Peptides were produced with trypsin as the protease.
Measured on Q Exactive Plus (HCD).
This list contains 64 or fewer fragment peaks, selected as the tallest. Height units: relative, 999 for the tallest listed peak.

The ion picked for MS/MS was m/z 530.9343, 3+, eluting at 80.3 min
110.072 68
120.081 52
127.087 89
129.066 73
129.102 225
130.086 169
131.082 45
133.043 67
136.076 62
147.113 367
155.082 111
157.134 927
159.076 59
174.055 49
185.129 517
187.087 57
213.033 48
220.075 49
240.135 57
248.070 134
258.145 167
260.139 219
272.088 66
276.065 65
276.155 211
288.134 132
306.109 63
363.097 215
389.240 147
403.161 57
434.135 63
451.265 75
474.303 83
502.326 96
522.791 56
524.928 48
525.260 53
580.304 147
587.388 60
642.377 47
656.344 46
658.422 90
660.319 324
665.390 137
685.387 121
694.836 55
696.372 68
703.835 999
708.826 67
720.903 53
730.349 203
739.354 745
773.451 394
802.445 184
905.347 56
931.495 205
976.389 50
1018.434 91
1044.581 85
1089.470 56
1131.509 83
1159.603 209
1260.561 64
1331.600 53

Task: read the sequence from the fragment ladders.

For the precursor at m/z 530.9343 in charge state 3+, the neutral mass is 1589.781 Da.

y fragments, read from the C-terminus, starting with one water and one proton (19.018):
y1 147.113: +128.095 = K
y2 276.155: +129.042 = E
y3 389.240: +113.085 = L/I
y4 502.326: +113.086 = L/I
y5 665.390: +163.064 = Y
y6 802.445: +137.055 = H
y7 931.495: +129.050 = E
y8 1044.581: +113.086 = L/I
y9 1159.603: +115.022 = D
MH+ minus the last y ion: 431.19 = residues left unassigned

Start at 1.007 (a proton) and follow the b series from the N-terminus:
b2 185.129: +184.122 = a mass that would fit A + L/I
b(n) 1089.470: +904.341 = residues left unassigned

Given the precursor mass, the b ion at 185.129 and the y ion at 1159.603 break bonds that are 247.06 apart: a mass that would fit C(+57.02) + S

Reading, N- to C-terminus: [184.122 Da][247.06 Da]DLEHYLLEK (unresolved stretches are given as masses). L is written for L/I.

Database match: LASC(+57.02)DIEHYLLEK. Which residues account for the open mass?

184.122 = LA (calculated 184.121)
247.06 = SC(+57.02) (calculated 247.063)
Total: 1589.776 Da calculated, 1589.781 Da from the precursor.

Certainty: firm, 99%
Labelled peaks: 147.113 [y1+], 276.155 [y2+], 389.240 [y3+], 502.326 [y4+], 665.390 [y5+], 802.445 [y6+], 931.495 [y7+], 1044.581 [y8+], 522.791 [y8++], 1159.603 [y9+], 580.304 [y9++], 660.319 [y10++], 703.835 [y11++], 739.354 [y12++], 185.129 [b2+], 1089.470 [b9+], 129.102 [y1-H2O+], 130.086 [y1-NH3+], 258.145 [y2-H2O+], 694.836 [y11-H2O++], 730.349 [y12-H2O++], 157.134 [a2+], 524.928 [precursor-H2O+++], 525.260 [precursor-NH3+++], 131.082 [internal-AS-CO], 159.076 [internal-AS], 220.075 [internal-SC(+57.02)-CO], 248.070 [internal-SC(+57.02)], 276.065 [internal-C(+57.02)D], 363.097 [internal-SC(+57.02)D], 434.135 [internal-ASC(+57.02)D], 110.072 [imm H], 133.043 [imm C(cam)], 136.076 [imm Y]